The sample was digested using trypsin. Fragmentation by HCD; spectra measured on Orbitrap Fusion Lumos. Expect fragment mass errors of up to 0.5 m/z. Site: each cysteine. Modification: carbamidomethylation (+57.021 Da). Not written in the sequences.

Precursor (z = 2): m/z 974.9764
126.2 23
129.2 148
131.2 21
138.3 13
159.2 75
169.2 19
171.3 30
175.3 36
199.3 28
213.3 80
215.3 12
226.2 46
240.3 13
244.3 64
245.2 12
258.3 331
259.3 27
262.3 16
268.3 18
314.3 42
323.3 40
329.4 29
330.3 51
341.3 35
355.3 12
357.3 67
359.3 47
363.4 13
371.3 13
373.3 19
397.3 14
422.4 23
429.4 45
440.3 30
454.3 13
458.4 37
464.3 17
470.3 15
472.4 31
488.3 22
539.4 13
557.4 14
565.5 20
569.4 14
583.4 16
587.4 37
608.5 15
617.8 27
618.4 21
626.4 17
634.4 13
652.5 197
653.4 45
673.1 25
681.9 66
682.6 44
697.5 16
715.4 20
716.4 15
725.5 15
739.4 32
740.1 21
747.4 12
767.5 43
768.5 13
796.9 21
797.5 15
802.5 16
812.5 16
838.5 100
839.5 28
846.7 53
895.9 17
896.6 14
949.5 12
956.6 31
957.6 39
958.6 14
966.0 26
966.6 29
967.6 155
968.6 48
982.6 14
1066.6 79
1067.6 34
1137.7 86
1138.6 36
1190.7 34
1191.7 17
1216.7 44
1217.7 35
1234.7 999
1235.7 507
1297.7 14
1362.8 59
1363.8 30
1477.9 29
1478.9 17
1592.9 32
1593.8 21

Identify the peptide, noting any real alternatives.
1) SAVVDDKPAVEADSTTTSR | very strong, 99%

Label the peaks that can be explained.
y1 at 175.3 | y2 at 262.3 | y3 at 363.4 | y4 at 464.3 | y5 at 565.5 | y6 at 652.5 | y7 at 767.5 | y8 at 838.5 | y9 at 967.6 | y10 at 1066.6 | y11 at 1137.7 | y12 at 1234.7 | y13 at 1362.8 | y14 at 1477.9 | y14++ at 739.4 | y15 at 1592.9 | b2 at 159.2 | b3 at 258.3 | b4 at 357.3 | b5 at 472.4 | b6 at 587.4 | b7 at 715.4 | b13 at 1297.7 | y2-H2O at 244.3 | y12-H2O at 1216.7 | a2 at 131.2 | a4 at 329.4 | y6 13C at 653.4 | y7 13C at 768.5 | y8 13C at 839.5 | y9 13C at 968.6 | y10 13C at 1067.6 | y11 13C at 1138.6 | y12 13C at 1235.7 | y13 13C at 1363.8 | y14 13C at 1478.9 | y15 13C at 1593.8

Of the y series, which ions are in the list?
y1, y2, y3, y4, y5, y6, y7, y8, y9, y10, y11, y12, y13, y14 and y15.